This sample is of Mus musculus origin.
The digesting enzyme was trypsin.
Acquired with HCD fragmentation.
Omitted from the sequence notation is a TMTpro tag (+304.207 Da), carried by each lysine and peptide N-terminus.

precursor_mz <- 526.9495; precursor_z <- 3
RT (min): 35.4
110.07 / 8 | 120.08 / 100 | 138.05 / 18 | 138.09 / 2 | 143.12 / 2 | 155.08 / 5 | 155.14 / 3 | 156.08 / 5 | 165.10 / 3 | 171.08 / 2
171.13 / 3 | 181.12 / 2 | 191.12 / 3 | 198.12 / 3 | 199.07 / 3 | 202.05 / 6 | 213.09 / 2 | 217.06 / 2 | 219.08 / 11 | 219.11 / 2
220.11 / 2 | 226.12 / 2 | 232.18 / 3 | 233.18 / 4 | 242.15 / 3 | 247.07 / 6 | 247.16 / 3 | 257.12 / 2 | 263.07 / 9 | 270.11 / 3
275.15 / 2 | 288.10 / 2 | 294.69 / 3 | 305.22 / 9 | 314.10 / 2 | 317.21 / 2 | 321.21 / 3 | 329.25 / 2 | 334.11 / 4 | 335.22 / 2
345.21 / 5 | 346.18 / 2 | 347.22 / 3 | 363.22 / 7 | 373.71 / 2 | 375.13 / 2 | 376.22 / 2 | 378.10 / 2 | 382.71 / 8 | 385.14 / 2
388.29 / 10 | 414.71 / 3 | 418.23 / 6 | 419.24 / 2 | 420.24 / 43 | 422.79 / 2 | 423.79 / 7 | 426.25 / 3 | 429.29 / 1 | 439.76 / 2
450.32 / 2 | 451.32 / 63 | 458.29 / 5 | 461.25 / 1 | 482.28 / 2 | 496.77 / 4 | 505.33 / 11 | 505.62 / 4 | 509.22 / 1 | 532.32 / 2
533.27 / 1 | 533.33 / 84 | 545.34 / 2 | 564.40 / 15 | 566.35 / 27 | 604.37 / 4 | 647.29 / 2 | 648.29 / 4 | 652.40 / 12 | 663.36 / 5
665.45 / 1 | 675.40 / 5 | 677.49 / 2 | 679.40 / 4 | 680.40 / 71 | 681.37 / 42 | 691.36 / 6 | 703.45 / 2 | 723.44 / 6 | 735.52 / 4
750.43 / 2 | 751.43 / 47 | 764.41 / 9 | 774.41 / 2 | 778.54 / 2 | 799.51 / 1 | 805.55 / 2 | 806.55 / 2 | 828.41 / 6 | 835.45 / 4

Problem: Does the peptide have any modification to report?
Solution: Yes, the following: oxidation on M5.

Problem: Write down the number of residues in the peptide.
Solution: 8 residues long.

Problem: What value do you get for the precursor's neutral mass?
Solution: 1577.827 Da, i.e. (m/z − 1.00728) × 3.

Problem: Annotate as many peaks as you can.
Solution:
- y1 +K, 451.32
- y2 +D, 566.35
- y3 +D, 681.37
- y4 +M(+15.99), 828.41
- y4^2+, 414.71
- b1 +D, 420.24
- b2 +I, 533.33
- b3 +F, 680.40
- b4 +A, 751.43
- y3-H2O, 663.36
- y4-CH4SO, 764.41
- y4-CH4SO^2+, 382.71
- y5-CH4SO, 835.45
- a2, 505.33
- a3, 652.40
- a4, 723.44
- parent-CH4SO^3+, 505.62
- internal FA-CO, 191.12
- internal AM(+15.99), 219.08
- internal FA, 219.11
- internal M(+15.99)D, 263.07
- internal AM(+15.99)D, 334.11
- internal M(+15.99)DD, 378.10
- imm. F, 120.08
- intact tag, 305.22

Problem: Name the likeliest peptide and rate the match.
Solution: DIFAM(+15.99)DDK - 99%

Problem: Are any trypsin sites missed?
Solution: No missed cleavages.

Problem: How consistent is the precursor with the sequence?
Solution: Calculated m/z: 526.9492; error: +0.7 ppm.

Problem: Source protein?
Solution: Succinate--CoA ligase [GDP-forming] subunit beta, mitochondrial (Suclg2, Q9Z2I8), residues 273 to 280.